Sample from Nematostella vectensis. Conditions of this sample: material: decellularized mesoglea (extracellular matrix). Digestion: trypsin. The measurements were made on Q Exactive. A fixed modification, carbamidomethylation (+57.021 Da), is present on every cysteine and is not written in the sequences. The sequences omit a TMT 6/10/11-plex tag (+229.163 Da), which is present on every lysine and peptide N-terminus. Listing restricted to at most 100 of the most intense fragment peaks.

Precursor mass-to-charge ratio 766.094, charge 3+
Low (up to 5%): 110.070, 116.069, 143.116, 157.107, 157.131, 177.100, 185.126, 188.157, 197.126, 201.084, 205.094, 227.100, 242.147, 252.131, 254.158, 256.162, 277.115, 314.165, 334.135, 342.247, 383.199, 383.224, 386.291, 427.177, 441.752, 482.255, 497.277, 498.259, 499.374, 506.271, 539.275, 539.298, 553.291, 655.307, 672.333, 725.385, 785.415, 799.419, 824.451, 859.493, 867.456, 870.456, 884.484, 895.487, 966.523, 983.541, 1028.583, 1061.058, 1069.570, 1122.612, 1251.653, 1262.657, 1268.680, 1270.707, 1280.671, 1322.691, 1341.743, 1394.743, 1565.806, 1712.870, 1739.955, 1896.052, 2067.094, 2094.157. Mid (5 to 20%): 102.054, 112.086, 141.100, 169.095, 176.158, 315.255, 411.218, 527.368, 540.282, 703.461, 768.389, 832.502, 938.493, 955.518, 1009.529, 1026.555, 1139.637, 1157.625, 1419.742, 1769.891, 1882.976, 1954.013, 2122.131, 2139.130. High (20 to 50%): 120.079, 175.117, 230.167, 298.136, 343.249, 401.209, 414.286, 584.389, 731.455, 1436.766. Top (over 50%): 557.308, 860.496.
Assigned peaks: 175.117: y1 +R, 401.209: y3 +PE, 557.308: y4 +R, 672.333: y5 +D, 785.415: y6 +L, 884.484: y7 +V, 955.518: y8 +A, 1026.555: y9 +A, 1139.637: y10 +L, 1268.680: y11 +E, 1436.766: y13 +PA, 1565.806: y14 +E, 1712.870: y15 +F, 1769.891: y16 +G, 1882.976: y17 +I, 1954.013: y18 +A, 343.249: b1 +L, 414.286: b2 +A, 527.368: b3 +I, 584.389: b4 +G, 731.455: b5 +F, 860.496: b6 +E, 1028.583: b8 +PA, 1157.625: b9 +E, 1270.707: b10 +L, 1341.743: b11 +A, 1739.955: b15, 1896.052: b16 +R, 2122.131: b18 +PE, 157.107: y1-H2O, 383.199: y3-H2O, 539.298: y4-H2O, 540.282: y4-NH3, 655.307: y5-NH3, 768.389: y6-NH3, 867.456: y7-NH3, 938.493: y8-NH3, 1009.529: y9-NH3, 1122.612: y10-NH3, 1251.653: y11-NH3, 1322.691: y12-NH3, 1419.742: y13-NH3, 315.255: a1, 386.291: a2, 499.374: a3, 703.461: a5, 832.502: a6, 2094.157: a18, 141.100: int PA-CO, 157.131: int AI-CO, 169.095: int PA, 177.100: int GF-CO, 185.126: int AI, 201.084: int AE, 205.094: int GF, 227.100: int EP, 242.147: int AIG, 254.158: int RP, 256.162: int LAA, 277.115: int FE, 298.136: int EPA, 314.165: int AEL, 334.135: int GFE, 411.218: int PAEL, 427.177: int EPAE, 482.255: int PAELA, 553.291: int PAELAA, 102.054: imm(E), 112.086: imm(R-NH3), 120.079: imm(F), 230.167: intact tag
Match: LAIGFEPAELAAVLDRPER
Est. probability: 99%
Modifications: only the fixed ones; Formula: C101[13C]4H171N26[15N]O30; Theoretical neutral mass: 2295.2790 Da; Intensity explained: 90%; Protein: CIDE-N domain-containing protein (NEMVEDRAFT_v1g129698, A7SSA1); Location: 132-150; Neutral mass: 2295.260 Da